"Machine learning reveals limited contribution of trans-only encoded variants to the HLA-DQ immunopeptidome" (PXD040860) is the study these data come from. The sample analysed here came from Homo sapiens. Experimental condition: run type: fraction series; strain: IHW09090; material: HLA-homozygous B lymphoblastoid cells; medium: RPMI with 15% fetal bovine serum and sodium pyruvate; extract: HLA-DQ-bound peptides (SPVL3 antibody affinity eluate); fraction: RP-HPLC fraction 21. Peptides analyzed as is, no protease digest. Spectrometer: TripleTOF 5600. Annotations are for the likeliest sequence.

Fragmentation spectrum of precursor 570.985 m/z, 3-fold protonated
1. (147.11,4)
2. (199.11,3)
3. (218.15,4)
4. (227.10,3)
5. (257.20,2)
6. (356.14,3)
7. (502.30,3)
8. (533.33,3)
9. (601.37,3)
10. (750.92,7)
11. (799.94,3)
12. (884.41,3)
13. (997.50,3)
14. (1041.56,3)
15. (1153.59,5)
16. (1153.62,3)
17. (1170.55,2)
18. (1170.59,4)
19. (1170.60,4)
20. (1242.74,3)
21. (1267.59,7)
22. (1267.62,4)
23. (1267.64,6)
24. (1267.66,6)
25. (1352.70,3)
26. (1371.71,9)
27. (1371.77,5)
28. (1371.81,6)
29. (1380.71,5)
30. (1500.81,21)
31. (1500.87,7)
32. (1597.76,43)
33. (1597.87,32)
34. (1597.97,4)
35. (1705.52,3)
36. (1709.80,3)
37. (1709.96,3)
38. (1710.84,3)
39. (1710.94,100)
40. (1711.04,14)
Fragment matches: 147.11 [y1], 218.15 [y2], 502.30 [y5], 601.37 [y6], 1371.77 [y13], 1500.81 [y14], 1597.87 [y15], 997.50 [b9], 1380.71 [b13], 1710.94 [prec]
Match: IPEELDRGSLVGNLAK
Confidence in the match: 99%
Mods: none | Calculated monoisotopic mass: 1709.9312 Da | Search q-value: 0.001 | From protein: Protocadherin gamma-B3 (PCDHGB3, Q9Y5G1) | Protein's organism: Homo sapiens | Observed mass: 1709.933 Da | Residues whose order the peaks leave open: E4-S9, G12-N13